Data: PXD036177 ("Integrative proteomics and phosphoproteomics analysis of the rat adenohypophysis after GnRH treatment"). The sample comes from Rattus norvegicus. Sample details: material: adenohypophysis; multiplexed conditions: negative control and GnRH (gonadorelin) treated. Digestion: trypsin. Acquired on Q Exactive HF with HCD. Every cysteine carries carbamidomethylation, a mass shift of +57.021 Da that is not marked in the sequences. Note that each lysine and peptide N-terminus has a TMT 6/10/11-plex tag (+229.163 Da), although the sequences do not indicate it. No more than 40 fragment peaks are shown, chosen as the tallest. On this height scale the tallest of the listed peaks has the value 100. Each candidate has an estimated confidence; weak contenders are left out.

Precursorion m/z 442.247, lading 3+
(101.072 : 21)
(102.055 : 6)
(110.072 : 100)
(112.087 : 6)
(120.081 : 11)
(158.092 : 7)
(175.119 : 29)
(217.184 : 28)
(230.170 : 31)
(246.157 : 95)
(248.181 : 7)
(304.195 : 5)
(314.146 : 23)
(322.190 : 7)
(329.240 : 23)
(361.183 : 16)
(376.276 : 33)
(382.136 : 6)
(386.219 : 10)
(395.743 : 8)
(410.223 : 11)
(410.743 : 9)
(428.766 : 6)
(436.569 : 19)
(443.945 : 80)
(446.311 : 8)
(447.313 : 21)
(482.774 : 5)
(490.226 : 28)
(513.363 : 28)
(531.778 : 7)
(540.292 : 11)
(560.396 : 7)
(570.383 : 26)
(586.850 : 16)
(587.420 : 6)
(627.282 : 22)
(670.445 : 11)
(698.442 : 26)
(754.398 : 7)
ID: VLAGQHEDAR
Confidence: 0.90
Close rivals: nothing close
Modifications: only the fixed ones
Calculated mass: 1323.7098 Da
Matched intensity: 66%
Cleavages seen: 8 of 9
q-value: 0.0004
Protein's organism: Rattus norvegicus
Stretches of unproven order: L2-A3
Peak identities: y1 at 175.119; y2 at 246.157; y3 at 361.183; y4 at 490.226; y5 at 627.282; y5^2+ at 314.146; b1 at 329.240; b3 at 513.363; b4 at 570.383; b5 at 698.442; b7^2+ at 482.774; b8^2+ at 540.292; y1-NH3 at 158.092; b8-NH3^2+ at 531.778; a5 at 670.445; parent-NH3^3+ at 436.569; int(HED) at 382.136; imm(Q) at 101.072; imm(E) at 102.055; imm(H) at 110.072; imm(R-NH3) at 112.087; whole tag at 230.170